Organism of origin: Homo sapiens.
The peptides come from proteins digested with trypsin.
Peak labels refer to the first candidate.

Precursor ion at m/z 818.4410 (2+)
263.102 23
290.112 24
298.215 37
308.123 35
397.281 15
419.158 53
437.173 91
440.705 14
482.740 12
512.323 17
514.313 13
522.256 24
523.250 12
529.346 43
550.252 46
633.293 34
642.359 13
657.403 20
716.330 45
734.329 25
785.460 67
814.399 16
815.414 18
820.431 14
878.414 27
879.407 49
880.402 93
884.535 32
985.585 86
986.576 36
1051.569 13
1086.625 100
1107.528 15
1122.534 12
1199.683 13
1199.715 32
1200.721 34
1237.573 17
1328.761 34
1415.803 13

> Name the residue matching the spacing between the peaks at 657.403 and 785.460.
The spacing of 128.057 matches glutamine (Q), whose residue mass is 128.059.

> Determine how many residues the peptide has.
13 amino acid residues.

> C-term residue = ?
Arginine, i.e. R.

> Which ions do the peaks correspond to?
529.346: y4 | 657.403: y5 | 785.460: y6 | 884.535: y7 | 985.585: y8 | 1086.625: y9 | 1199.715: y10 | 1328.761: y11 | 1415.803: y12 | 308.123: b2 | 437.173: b3 | 550.252: b4 | 1107.528: b9 | 512.323: y4-NH3 | 290.112: b2-H2O | 419.158: b3-H2O | 633.293: b5-H2O | 734.329: b6-H2O | 522.256: a4 | 1200.721: y10+i

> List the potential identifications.
(cam)-YSELTTVQQQLIR
Confidence: 0.90

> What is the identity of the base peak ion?
The signal at m/z 1086.625 is annotated y9: the last 9 residues (TTVQQQLIR), charge 1+.

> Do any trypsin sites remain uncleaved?
There are none.